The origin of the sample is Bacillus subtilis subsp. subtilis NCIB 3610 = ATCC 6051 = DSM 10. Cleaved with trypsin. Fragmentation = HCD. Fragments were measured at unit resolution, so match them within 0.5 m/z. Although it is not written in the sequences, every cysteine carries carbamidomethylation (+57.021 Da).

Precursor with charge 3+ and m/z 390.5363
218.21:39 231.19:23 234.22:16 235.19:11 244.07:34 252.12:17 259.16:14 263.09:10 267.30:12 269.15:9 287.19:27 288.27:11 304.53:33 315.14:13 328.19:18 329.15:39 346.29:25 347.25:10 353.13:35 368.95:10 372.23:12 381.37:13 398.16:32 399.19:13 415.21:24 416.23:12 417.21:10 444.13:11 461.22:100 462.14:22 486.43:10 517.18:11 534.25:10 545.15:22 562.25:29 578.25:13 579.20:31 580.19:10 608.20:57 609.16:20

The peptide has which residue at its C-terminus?
Lysine, K.

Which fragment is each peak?
y2 at 218.21, a3 at 259.16, b3-H2O at 269.15, b3 at 287.19, y5 2+ at 304.53, y3-H2O at 328.19, y3 or b6-H2O 2+ at 346.29, b4-NH3 at 398.16, b4 at 415.21, y4 at 461.22, y4 M+1 at 462.14, b5 at 562.25, y5 at 608.20, y5 M+1 at 609.16

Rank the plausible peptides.
* KTGQFFDQAK - 0.99

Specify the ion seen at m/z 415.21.
The signal at m/z 415.21 corresponds to b4, namely the first 4 residues (KTGQ), charge 1+.

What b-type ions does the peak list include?
b3, b4 and b5.